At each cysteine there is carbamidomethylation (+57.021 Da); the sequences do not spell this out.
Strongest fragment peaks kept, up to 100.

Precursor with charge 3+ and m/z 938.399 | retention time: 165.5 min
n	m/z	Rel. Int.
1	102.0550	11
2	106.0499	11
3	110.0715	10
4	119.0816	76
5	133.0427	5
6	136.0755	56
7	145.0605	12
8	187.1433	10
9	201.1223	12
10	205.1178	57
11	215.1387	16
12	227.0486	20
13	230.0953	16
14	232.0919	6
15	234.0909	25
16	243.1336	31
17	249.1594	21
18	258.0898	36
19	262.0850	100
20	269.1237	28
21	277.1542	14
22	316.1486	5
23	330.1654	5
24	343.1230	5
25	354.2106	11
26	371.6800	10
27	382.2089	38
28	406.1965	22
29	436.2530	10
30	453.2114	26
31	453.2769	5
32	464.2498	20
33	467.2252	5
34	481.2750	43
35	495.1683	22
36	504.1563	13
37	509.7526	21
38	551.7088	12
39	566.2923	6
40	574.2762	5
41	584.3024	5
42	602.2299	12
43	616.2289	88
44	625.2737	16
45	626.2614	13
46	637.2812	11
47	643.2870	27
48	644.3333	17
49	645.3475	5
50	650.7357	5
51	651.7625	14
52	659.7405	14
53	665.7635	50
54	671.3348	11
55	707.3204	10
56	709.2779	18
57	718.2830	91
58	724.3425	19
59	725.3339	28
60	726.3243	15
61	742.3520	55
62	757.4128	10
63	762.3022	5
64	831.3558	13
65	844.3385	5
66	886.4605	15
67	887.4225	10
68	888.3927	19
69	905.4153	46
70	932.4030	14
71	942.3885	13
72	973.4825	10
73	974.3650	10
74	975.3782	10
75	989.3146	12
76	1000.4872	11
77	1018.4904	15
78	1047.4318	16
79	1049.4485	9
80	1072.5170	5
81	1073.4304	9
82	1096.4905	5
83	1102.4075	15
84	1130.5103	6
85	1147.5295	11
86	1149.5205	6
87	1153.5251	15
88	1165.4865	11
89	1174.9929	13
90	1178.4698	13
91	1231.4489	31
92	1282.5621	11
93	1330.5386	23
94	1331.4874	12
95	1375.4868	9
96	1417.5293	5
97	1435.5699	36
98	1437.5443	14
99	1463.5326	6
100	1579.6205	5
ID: TCPGNLVYLESGSPCMDTCSHLEVS, 99%
Mods: only the fixed ones
Chemical formula: C115H181N31O43S4
Source protein: Mucin-2 (MUC2, Q02817)
Residues: 294-318
Neutral mass: 2812.175 Da
Order taken from the database: T1-C2, P3-L6, G12-S13, P14-C15, H21-E23
Peak labels:
106.0499 → y1
205.1178 → y2
584.3024 → y5
671.3348 → y6
831.3558 → y7
932.4030 → y8
1047.4318 → y9
1178.4698 → y10
1435.5699 → y12
718.2830 → y12++
1579.6205 → y14
262.0850 → b2
643.2870 → b6
742.3520 → b7
905.4153 → b8
1018.4904 → b9
1147.5295 → b10
316.1486 → y3-H2O
566.2923 → y5-H2O
1417.5293 → y12-H2O
709.2779 → y12-H2O++
625.2737 → b6-H2O
626.2614 → b6-NH3
724.3425 → b7-H2O
725.3339 → b7-NH3
887.4225 → b8-H2O
888.3927 → b8-NH3
1000.4872 → b9-H2O
1130.5103 → b10-NH3
1174.9929 → b21-H2O++
234.0909 → a2
145.0605 → internal SG
215.1387 → internal LE-CO
230.0953 → internal CP-CO
232.0919 → internal SGS
243.1336 → internal LE
249.1594 → internal YL-CO
258.0898 → internal CP
269.1237 → internal PGN
277.1542 → internal YL
330.1654 → internal LES
382.2089 → internal PGNL
406.1965 → internal YLE
467.2252 → internal SHLE
481.2750 → internal PGNLV
504.1563 → internal PCMD
644.3333 → internal PGNLVY
102.0550 → Imm-E
110.0715 → Imm-H
133.0427 → Imm-C(cam)
136.0755 → Imm-Y

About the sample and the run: This one is from Homo sapiens. Sample details: material: colorectal tissue, microdissected cells (FFPE); clinical group: normal mucosa. Fragmentation was carried out by HCD.